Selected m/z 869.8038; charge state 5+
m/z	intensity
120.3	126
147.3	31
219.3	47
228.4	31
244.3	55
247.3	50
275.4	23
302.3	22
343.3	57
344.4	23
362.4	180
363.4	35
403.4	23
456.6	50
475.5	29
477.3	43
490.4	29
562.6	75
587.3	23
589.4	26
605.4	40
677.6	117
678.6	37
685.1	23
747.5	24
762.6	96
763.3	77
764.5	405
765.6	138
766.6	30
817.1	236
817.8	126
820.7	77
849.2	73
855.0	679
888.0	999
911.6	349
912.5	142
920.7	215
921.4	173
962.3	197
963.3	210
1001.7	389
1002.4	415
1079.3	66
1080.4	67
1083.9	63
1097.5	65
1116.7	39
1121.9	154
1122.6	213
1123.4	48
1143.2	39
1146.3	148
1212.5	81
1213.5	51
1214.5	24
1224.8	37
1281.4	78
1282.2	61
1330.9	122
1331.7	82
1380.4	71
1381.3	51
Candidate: ASEDWWEGRHNGVDGLIPHQYIVVQDMDDAFSDSLSQK
Estimated confidence: near certain, 99%
Not ruled out: nothing close
Modified residues: none
Precursor error: +0.2 ppm
Matched intensity: 49%
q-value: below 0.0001
From protein: SLIT-ROBO Rho GTPase-activating protein 3 (Srgap3, Q812A2)
Precursor neutral mass: 4343.983 Da
Annotation: [(120.3, "immonium F"), (147.3, "y1"), (275.4, "y2"), (362.4, "y3"), (363.4, "y3 13C"), (403.4, "b4"), (456.6, "y8++"), (475.5, "y4"), (562.6, "y5"), (589.4, "b5"), (677.6, "y6"), (678.6, "y6 13C"), (685.1, "b11++"), (762.6, "b20+++"), (764.5, "y7"), (765.6, "y7 13C"), (817.1, "b21+++"), (820.7, "b14++"), (911.6, "y8"), (912.5, "y8 13C"), (920.7, "b24+++"), (962.3, "b17++"), (963.3, "b25+++"), (1001.7, "b26+++"), (1079.3, "b19++"), (1097.5, "y10"), (1143.2, "b20++"), (1212.5, "y21++ or y11"), (1224.8, "b21++"), (1281.4, "b22++"), (1330.9, "b23++"), (1380.4, "b24++")]

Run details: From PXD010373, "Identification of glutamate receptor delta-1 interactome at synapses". Source species: Mus musculus. Proteins were subjected to digestion with trypsin. Note that the data were acquired on Orbitrap Fusion Lumos with HCD fragmentation. MS2 resolution: low (0.5 m/z tolerance).